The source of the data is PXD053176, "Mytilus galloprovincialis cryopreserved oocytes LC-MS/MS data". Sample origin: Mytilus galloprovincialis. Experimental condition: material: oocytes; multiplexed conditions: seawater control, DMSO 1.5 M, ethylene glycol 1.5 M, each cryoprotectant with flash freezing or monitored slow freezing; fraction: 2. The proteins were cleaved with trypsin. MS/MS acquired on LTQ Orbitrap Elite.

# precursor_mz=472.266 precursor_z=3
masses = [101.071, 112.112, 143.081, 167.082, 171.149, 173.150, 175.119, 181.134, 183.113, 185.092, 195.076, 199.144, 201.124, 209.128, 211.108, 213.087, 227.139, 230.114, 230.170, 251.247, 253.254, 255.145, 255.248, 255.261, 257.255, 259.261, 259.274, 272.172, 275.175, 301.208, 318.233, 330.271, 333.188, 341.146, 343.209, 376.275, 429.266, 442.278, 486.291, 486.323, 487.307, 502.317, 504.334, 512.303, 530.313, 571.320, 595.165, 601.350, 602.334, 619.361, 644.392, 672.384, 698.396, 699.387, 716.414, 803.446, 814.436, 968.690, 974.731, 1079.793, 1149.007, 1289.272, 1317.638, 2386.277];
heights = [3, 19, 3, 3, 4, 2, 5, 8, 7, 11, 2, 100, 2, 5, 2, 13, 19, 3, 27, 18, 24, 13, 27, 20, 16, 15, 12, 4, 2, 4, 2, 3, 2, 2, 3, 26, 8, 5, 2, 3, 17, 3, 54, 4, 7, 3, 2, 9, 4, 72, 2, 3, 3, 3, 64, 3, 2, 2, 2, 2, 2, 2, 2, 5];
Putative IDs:
1. (tmt)-AQTAAATEVAPR (0.90)
PTMs: a TMT 6/10/11-plex tag on the N-terminus; Elemental formula: C57[13C]4H104N17[15N]O20; Cleavages seen: 10 of 11; Protein's organism: Mytilus galloprovincialis; Observed mass: 1413.776 Da; Peptide ends: one end was not made by the enzyme; Stretches of unproven order: A6-T7
Peak labels:
* 101.071 = imm(Q)
* 175.119 = y1
* 230.170 = intact tag
* 255.145 = y2-NH3
* 272.172 = y2
* 301.208 = b1
* 343.209 = y3
* 429.266 = b2
* 442.278 = y4
* 502.317 = a3
* 512.303 = b3-H2O
* 530.313 = b3
* 571.320 = y5
* 601.350 = b4
* 644.392 = a5
* 672.384 = b5
* 814.436 = y8